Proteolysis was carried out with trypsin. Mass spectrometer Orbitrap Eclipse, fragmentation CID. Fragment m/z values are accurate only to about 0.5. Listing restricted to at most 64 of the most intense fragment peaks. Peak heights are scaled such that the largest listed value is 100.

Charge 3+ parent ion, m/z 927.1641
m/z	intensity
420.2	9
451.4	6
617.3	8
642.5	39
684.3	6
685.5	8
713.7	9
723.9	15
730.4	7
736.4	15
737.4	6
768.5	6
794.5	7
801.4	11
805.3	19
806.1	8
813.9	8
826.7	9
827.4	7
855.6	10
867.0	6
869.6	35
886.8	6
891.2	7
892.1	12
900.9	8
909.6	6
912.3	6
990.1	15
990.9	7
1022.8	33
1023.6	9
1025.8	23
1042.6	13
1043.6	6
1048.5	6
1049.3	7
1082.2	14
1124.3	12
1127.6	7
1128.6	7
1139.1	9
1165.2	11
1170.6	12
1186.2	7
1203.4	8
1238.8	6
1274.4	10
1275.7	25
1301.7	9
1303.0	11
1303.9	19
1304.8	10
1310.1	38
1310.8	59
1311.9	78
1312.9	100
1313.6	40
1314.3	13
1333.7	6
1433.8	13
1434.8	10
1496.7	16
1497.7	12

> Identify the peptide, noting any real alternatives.
[TMTpro]-SQTDK[TMTpro]DYYQLQAILEAER
Match confidence: 99%
Other possibilities: n/a

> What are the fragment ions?
642.5 = b6^2, 869.6 = b9^2, 1022.8 = y14^2, 1025.8 = b12^2, 1496.7 = y12, 990.1 = b11^2, 736.4 = b4, 723.9 = b7^2, 1082.2 = b13^2, 1042.6 = y9, 1497.7 = y12 M+1, 1170.6 = y10, 801.4 = y7, 1139.1 = b14^2, 1203.4 = b15^2, 617.3 = y5, 730.4 = y6, 1333.7 = y11, 737.4 = b4 M+1, 1238.8 = b16^2, 1043.6 = y9 M+1

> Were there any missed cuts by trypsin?
1 (after K5).

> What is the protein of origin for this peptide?
Rho-associated protein kinase 1 (ROCK1, Q13464), residues 597 to 614.